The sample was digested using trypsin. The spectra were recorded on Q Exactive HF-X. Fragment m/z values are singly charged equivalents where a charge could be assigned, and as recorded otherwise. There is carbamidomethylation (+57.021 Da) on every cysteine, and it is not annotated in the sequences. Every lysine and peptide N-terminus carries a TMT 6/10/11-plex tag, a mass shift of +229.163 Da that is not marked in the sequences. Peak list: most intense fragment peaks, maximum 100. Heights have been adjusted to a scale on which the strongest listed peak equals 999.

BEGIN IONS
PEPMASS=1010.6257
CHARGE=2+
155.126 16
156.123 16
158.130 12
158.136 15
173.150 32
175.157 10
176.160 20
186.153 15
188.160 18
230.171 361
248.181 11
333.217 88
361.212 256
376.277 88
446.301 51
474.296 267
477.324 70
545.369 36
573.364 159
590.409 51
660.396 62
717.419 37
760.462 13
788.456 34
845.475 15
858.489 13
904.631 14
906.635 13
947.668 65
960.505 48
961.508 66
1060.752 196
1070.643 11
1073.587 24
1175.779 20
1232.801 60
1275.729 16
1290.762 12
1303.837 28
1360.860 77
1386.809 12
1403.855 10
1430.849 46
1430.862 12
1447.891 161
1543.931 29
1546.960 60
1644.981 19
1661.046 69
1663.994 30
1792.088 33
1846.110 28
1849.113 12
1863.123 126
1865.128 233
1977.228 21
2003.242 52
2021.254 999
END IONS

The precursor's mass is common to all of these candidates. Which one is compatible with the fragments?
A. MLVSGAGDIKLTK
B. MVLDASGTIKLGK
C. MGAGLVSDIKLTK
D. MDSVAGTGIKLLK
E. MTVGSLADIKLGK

Option A, MLVSGAGDIKLTK.

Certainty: 99%
Peaks accounted for: y1 at 376.277 | y2 at 477.324 | y3 at 590.409 | y4 at 947.668 | y5 at 1060.752 | y6 at 1175.779 | y7 at 1232.801 | y8 at 1303.837 | y9 at 1360.860 | y10 at 1447.891 | y11 at 1546.960 | b1 at 361.212 | b2 at 474.296 | b3 at 573.364 | b4 at 660.396 | b5 at 717.419 | b6 at 788.456 | b7 at 845.475 | b8 at 960.505 | b9 at 1073.587 | b10 at 1430.849 | b11 at 1543.931 | b12 at 1644.981 | y10-NH3 at 1430.862 | a1 at 333.217 | a2 at 446.301 | a3 at 545.369 | a6 at 760.462 | whole tag at 230.171